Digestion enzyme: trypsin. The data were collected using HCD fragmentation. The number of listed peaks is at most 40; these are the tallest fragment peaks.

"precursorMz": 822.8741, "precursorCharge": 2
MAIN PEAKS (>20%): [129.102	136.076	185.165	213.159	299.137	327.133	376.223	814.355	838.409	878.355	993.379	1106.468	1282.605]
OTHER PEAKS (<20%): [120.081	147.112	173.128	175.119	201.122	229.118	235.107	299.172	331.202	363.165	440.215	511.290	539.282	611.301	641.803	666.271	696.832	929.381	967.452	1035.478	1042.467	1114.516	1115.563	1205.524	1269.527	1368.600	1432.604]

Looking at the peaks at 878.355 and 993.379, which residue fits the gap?
A gap of 115.024 fits aspartate (D), residue mass 115.027.

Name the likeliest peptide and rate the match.
LVYYIDPDNEEM(+15.99)K (99%)

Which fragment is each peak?
129.10	y1-H2O
136.08	imm(Y)
147.11	y1
185.17	a2
201.12	int. ID-CO
213.16	b2
229.12	int. ID
299.14	int. YY-CO
327.13	int. YY
376.22	b3
440.22	int. YYI
511.29	a4
539.28	b4
666.27	y5
814.36	precursor-NH3^2
878.36	y7
929.38	y8-CH4SO
993.38	y8
1042.47	y9-CH4SO
1106.47	y9
1205.52	b10-NH3
1269.53	y10
1368.60	y11-CH4SO
1432.60	y11

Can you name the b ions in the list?
b2, b3 and b4.